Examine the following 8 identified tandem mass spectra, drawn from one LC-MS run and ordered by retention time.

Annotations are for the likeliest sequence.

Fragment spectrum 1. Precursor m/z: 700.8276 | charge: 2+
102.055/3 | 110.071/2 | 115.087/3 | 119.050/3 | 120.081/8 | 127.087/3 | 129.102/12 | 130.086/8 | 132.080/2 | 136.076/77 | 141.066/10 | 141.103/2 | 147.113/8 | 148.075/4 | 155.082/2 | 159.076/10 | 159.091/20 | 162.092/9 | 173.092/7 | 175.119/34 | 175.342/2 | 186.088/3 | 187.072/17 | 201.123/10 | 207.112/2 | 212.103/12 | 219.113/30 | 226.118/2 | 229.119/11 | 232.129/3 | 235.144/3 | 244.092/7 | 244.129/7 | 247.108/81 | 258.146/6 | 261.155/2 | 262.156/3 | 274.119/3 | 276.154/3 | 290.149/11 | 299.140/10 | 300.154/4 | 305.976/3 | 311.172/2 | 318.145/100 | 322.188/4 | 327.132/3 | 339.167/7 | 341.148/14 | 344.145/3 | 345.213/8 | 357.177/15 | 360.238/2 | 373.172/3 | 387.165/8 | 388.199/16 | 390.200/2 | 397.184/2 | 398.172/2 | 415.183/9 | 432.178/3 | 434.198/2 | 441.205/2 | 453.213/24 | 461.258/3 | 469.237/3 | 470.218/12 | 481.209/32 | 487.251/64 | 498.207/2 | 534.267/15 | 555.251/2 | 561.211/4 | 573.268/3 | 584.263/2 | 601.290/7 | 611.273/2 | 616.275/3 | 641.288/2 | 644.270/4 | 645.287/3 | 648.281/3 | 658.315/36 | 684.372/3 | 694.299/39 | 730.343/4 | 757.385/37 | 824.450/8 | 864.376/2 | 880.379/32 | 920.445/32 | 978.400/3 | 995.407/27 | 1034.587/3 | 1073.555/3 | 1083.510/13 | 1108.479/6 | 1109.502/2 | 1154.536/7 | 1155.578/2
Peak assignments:
147.113: y1 +K
276.154: y2 +E
390.200: y3 +N
487.251: y4 +P
601.290: y5 +N
658.315: y6 +G
757.385: y7 +V
920.445: y8 +Y
1083.510: y9 +Y
1154.536: y10 +A
247.108: b2 +[+26.0157]-YG
318.145: b3 +A
481.209: b4 +Y
644.270: b5 +Y
129.102: y1-H2O
130.086: y1-NH3
258.146: y2-H2O
373.172: y3-NH3
469.237: y4-H2O
470.218: y4-NH3
584.263: y5-NH3
641.288: y6-NH3
1108.479: b10-NH3
162.092: a1
219.113: a2
290.149: a3
453.213: a4
616.275: a5
212.103: internal NP
244.092: internal NE
299.140: internal YY-CO
327.132: internal YY
341.148: internal PNE
398.172: internal AYY
102.055: E immonium
136.076: Y immonium
Putative IDs:
1) [+26.0157]-YGAYYVGNPNEK 90%
Modifications: an acetaldehyde adduct on the N-terminus
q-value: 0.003
Protein match: Delta-lactam-biosynthetic de-N-acteylase (CD630_14300, Q18BV2)
Residues: 72-83
Taxon: Clostridioides difficile

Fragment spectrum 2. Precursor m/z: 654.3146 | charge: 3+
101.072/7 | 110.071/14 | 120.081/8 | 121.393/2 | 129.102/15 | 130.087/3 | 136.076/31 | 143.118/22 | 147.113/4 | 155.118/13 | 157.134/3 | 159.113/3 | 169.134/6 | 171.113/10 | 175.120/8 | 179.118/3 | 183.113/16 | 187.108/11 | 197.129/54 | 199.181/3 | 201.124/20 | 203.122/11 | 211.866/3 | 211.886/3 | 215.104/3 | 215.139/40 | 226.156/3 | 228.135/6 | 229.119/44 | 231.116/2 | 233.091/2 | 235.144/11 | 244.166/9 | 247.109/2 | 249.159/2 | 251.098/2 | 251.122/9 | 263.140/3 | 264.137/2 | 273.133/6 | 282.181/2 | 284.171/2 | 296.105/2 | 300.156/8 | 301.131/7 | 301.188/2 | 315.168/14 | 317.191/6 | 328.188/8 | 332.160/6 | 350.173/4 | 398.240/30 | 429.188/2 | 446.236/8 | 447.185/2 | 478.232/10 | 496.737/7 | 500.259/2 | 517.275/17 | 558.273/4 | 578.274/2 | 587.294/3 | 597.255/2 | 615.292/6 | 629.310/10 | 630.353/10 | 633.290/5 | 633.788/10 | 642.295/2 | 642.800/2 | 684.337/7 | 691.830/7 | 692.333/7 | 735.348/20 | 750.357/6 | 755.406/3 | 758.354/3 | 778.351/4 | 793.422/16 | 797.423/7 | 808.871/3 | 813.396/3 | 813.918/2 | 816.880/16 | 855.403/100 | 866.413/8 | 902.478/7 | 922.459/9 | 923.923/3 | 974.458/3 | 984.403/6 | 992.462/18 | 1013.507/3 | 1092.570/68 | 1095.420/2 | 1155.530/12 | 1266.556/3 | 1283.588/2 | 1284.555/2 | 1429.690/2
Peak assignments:
147.113: y1 +K
244.166: y2 +P
301.188: y3 +G
398.240: y4 +P
558.273: y5 +C[+57.0215]
629.310: y6 +A
758.354: y7 +E
855.403: y8 +P
992.462: y9 +H
496.737: y9^2
1155.530: y10 +Y
1283.588: y11 +Q
642.295: y11^2
691.830: y12^2 +V
735.348: y13^2 +S
816.880: y14^2 +Y
866.413: y15^2 +V
923.923: y16^2 +D
229.119: b2 +LD
328.188: b3 +V
129.102: y1-H2O
130.087: y1-NH3
226.156: y2-H2O
974.458: y9-H2O
1266.556: y11-NH3
633.290: y11-H2O^2
633.788: y11-NH3^2
201.124: a2
159.113: internal SV-CO
187.108: internal SV
215.104: internal DV
228.135: internal VQ
235.144: internal VY-CO
263.140: internal VY
273.133: internal YH-CO
301.131: internal YH
315.168: internal SVQ
332.160: internal VYS-H2O
350.173: internal VYS
429.188: internal QYH
478.232: internal YSVQ
101.072: Q immonium
110.071: H immonium
136.076: Y immonium
642.800: y11^2 iso1
692.333: y12^2 iso1
Putative IDs:
1) LDVYSVQYHPEAC[+57.0215]PGPK at M+1 99%
Modifications: carbamidomethylation on C13
Molecular formula: C88H130N22O27S
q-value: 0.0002
Protein match: Carbamoyl phosphate synthase small chain (carA, Q181J1)
Residues: 319-335
Taxon: Clostridioides difficile

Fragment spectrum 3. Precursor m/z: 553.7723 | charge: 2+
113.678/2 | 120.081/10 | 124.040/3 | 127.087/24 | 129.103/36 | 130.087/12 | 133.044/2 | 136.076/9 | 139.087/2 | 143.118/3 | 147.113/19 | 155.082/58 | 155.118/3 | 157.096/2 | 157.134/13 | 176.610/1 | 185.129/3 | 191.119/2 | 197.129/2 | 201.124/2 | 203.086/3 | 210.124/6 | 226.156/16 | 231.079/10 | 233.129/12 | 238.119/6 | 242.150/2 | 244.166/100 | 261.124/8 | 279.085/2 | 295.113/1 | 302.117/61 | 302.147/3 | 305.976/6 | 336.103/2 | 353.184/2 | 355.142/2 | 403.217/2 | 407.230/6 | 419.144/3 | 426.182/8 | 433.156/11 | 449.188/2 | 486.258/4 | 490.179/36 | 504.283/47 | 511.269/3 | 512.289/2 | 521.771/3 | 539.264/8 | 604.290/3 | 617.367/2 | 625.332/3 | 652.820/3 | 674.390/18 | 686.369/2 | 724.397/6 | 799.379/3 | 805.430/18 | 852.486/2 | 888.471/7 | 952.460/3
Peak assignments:
147.113: y1 +K
244.166: y2 +P
407.230: y3 +Y
504.283: y4 +P
617.367: y5 +I
674.390: y6 +G
805.430: y7 +M
403.217: y7^2
952.460: y8 +M[+15.9949]
155.082: b2 +[+26.0157]-AG
302.117: b3 +M[+15.9949]
433.156: b4 +M
490.179: b5 +G
129.103: y1-H2O
130.087: y1-NH3
226.156: y2-H2O
888.471: y8-CH4SO
238.119: b3-CH4SO
426.182: b5-CH4SO
539.264: b6-CH4SO
799.379: b8-CH4SO
127.087: a2
521.771: prec-CH4SO^2
233.129: internal PY-CO
261.124: internal PY
279.085: internal M[+15.9949]M
336.103: internal GM[+15.9949]M
449.188: internal M[+15.9949]MGI
136.076: Y immonium
Putative IDs:
1) [+26.0157]-AGM[+15.9949]MGIPYPK 90%
Modifications: an acetaldehyde adduct on the N-terminus and oxidation on M3
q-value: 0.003
Protein match: Butyryl-CoA dehydrogenase (bcd2, Q18AQ1)
Residues: 47-56
Taxon: Clostridioides difficile

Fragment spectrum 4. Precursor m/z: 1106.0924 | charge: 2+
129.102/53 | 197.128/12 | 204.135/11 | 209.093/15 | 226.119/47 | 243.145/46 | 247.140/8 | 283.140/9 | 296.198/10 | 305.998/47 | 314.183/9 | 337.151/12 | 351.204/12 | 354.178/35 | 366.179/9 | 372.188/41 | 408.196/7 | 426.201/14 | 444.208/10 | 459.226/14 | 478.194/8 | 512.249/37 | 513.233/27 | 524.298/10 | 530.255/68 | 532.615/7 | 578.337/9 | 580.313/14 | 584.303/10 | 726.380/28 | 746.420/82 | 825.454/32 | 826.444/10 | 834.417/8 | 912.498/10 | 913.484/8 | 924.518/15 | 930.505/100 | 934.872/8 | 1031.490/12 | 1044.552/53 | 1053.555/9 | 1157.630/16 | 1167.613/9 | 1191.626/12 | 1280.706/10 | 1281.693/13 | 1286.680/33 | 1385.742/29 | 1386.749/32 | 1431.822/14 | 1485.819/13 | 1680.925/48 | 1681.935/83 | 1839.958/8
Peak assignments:
204.135: y2 +GK
351.204: y3 +F
578.337: y5 +NL
746.420: y7 +PA
930.505: y9 +PS
1044.552: y10 +N
1157.630: y11 +I
1286.680: y12 +E
1385.742: y13 +V
1680.925: y16 +PVV
243.145: b2 +NK
372.188: b3 +E
459.226: b4 +S
530.255: b5 +A
726.380: b7 +PV
825.454: b8 +V
924.518: b9 +V
1053.555: b10 +E
1280.706: b12 +IN
129.102: y1-H2O
912.498: y9-H2O
913.484: y9-NH3
226.119: b2-NH3
354.178: b3-H2O
512.249: b5-H2O
513.233: b5-NH3
197.128: internal PV
283.140: internal PAN
296.198: internal PVV
580.313: internal PSPANL
1386.749: y13 iso1
1681.935: y16 iso1
Putative IDs:
1) NKESAPVVVEINPSPANLFGK at M+1 99%
Modifications: none
Molecular formula: C99H160N26O31
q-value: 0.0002
Protein match: endopeptidase La (CD630_05640, Q189A7)
Residues: 285-305
Taxon: Clostridioides difficile

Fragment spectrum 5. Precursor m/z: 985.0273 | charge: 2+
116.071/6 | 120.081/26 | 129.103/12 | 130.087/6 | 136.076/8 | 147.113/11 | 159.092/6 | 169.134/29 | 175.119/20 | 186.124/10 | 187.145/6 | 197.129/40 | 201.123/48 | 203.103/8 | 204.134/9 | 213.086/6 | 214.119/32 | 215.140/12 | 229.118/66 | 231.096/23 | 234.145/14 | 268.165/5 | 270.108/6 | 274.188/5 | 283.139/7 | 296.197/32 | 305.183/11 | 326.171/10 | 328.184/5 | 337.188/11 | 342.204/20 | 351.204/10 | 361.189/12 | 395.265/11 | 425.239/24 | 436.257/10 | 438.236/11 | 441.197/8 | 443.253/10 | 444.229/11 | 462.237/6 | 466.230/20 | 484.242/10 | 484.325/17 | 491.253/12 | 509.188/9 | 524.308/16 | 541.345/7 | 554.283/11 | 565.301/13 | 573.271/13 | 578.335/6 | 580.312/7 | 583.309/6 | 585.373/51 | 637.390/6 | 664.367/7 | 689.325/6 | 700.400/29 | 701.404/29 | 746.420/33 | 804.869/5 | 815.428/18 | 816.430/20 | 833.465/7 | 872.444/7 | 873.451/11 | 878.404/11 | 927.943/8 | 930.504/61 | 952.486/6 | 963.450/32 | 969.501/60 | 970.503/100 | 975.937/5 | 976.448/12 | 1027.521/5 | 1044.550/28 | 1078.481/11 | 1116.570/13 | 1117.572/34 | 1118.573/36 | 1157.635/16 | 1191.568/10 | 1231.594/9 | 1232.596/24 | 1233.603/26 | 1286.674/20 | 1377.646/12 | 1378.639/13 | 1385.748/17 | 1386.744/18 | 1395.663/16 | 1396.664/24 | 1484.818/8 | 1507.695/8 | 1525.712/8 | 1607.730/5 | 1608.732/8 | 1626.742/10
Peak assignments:
147.113: y1 +K
204.134: y2 +G
351.204: y3 +F
578.335: y5 +NL
746.420: y7 +PA
833.465: y8 +S
930.504: y9 +P
1044.550: y10 +N
1157.635: y11 +I
1286.674: y12 +E
1385.748: y13 +V
1484.818: y14 +V
484.242: b5
583.309: b6 +V
129.103: y1-H2O
130.087: y1-NH3
186.124: y2-H2O
816.430: y8-NH3
1027.521: y10-NH3
270.108: b3-H2O
466.230: b5-H2O
565.301: b6-H2O
664.367: b7-H2O
1118.573: b11-NH3
268.165: internal APV
283.139: internal PAN
296.197: internal PVV
342.204: internal VEI
395.265: internal PVVV
524.308: internal PVVVE
580.312: internal PSPANL
637.390: internal PVVVEI
120.081: F immonium
1386.744: y13 iso1
Putative IDs:
1) ESAPVVVEINPSPANLFGK at M+1 99%
Modifications: none
Molecular formula: C89H142N22O28
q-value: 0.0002
Protein match: endopeptidase La (CD630_05640, Q189A7)
Residues: 287-305
Taxon: Clostridioides difficile

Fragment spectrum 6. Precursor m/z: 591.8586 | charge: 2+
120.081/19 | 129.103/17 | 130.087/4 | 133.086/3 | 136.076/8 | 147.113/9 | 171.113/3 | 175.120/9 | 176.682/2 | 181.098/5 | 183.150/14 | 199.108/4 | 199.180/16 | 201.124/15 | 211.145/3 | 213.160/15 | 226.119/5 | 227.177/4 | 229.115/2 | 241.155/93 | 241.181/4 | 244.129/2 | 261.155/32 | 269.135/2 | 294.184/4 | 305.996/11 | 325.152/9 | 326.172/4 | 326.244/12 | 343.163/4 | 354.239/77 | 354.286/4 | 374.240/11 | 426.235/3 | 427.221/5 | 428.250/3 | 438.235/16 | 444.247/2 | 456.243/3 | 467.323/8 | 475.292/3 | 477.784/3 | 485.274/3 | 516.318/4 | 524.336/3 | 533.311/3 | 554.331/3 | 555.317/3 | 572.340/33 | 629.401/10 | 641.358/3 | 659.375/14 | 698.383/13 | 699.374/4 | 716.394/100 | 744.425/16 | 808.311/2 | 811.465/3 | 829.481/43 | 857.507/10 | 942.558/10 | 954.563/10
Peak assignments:
147.113: y1 +K
261.155: y2 +N
374.240: y3 +I
475.292: y4 +T
572.340: y5 +P
659.375: y6 +S
716.394: y7 +G
829.481: y8 +L
942.558: y9 +L
241.155: b2 +[+27.9949]-VI
354.239: b3 +L
467.323: b4 +L
129.103: y1-H2O
130.087: y1-NH3
244.129: y2-NH3
554.331: y5-H2O
555.317: y5-NH3
641.358: y6-H2O
698.383: y7-H2O
699.374: y7-NH3
811.465: y8-H2O
213.160: a2
326.244: a3
171.113: internal LG
181.098: internal PT-H2O
199.108: internal PT
199.180: internal IL-CO
227.177: internal IL
343.163: internal GSPT
426.235: internal PTIN
Putative IDs:
1) [+27.9949]-VILLGSPTINK 90%
Modifications: formylation on the N-terminus
Molecular formula: C54H95N13O16
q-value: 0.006
Protein match: Anaerobic nitric oxide reductase flavorubredoxin (FlRd) (FlavoRb) (norV, Q18B19)
Residues: 306-316
Taxon: Clostridioides difficile

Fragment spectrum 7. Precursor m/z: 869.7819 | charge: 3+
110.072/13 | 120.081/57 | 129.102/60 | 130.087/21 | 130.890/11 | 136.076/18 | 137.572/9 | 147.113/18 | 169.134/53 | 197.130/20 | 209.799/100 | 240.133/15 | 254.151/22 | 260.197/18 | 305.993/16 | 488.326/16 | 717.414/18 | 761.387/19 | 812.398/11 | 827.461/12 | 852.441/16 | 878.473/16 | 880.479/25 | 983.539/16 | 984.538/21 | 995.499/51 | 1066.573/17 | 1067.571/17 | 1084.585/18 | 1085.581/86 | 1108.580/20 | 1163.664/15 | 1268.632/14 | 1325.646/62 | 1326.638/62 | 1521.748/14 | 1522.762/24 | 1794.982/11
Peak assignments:
147.113: y1 +K
260.197: y2 +L
717.414: y6
880.479: y7 +Y
995.499: y8 +D
1108.580: y9 +L
1268.632: y10 +C[+57.0215]
1325.646: y11 +G
1521.748: y13 +PV
761.387: y13^2
983.539: b9
1084.585: b10 +T
129.102: y1-H2O
130.087: y1-NH3
240.133: b2-H2O
852.441: b8-H2O
1066.573: b10-H2O
1067.571: b10-NH3
169.134: internal PV-CO
197.130: internal PV
254.151: internal PVG
110.072: H immonium
120.081: F immonium
136.076: Y immonium
984.538: b9 iso1
1085.581: b10 iso1
1326.638: y11 iso1
1522.762: y13 iso1
Putative IDs:
1) EKHLFGSAITPVGC[+57.0215]LDYTENILK at M+2 90%
Modifications: carbamidomethylation on C14
Molecular formula: C117H185N29O36S
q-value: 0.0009
Protein match: ATP/GTP-binding protein (CD630_32980, Q180E2)
Residues: 190-212
Taxon: Clostridioides difficile

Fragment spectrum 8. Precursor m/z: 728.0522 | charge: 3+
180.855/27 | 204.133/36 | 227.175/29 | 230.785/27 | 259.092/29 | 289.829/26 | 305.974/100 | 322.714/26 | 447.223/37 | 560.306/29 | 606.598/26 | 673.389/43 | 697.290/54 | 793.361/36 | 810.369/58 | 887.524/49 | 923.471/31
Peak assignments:
204.133: y2 +GK
447.223: y4 +NE
560.306: y5 +L
673.389: y6 +L
887.524: y8 +TL
697.290: b6
810.369: b7 +L
923.471: b8 +L
793.361: b7-NH3
227.175: internal LL
259.092: internal EE
Putative IDs:
1) PENNNQLLEEITLLLNEGK at M+1 90%
Modifications: none
Molecular formula: C94H157N25O34
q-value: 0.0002
Protein match: Uncharacterized protein (CD630_05890, Q189D4)
Residues: 2-20
Taxon: Clostridioides difficile

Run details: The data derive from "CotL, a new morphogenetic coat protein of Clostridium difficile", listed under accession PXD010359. Sample origin: Clostridioides difficile 630. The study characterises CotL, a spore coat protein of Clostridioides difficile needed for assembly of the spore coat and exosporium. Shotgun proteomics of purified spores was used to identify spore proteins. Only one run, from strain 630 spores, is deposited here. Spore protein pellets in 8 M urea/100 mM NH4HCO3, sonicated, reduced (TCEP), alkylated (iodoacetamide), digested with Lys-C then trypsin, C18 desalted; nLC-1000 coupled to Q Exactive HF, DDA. Experimental condition: strain: 630; material: spores; extract: total spore proteins, urea 8 M. The peptides come from proteins digested with trypsin. Data were collected with HCD fragmentation on Q Exactive HF.